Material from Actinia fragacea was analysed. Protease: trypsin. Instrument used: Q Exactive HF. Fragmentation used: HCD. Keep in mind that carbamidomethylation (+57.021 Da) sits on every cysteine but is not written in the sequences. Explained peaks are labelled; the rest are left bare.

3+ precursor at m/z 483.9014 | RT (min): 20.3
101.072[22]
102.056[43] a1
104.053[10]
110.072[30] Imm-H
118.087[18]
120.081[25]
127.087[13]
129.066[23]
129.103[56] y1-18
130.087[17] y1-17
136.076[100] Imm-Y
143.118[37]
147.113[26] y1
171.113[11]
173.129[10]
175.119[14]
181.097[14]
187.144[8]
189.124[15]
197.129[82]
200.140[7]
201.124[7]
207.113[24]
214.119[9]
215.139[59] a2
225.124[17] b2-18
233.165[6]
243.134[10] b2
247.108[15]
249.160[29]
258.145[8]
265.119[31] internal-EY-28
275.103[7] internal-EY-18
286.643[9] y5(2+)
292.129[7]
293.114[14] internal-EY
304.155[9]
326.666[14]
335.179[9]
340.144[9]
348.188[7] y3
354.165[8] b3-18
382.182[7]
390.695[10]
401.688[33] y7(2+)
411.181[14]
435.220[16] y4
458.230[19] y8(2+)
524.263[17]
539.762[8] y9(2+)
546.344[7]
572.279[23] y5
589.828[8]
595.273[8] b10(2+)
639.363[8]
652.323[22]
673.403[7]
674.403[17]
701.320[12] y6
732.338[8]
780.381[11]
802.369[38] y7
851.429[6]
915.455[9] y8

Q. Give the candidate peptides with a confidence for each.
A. EIEYITEHSSNK [confident, 99%]

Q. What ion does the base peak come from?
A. That peak, m/z 136.076, is Imm-Y: the immonium ion of tyrosine.

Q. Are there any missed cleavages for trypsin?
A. Missed cleavages: none.

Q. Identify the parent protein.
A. Heterogeneous nuclear ribonucleoprotein D-like isoform X1 (LOC116293308, A0A6P8HNI8, Actinia tenebrosa), residues 146 to 157.

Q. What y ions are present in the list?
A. y1, y3, y4, y5, y6, y7, y8 and y9.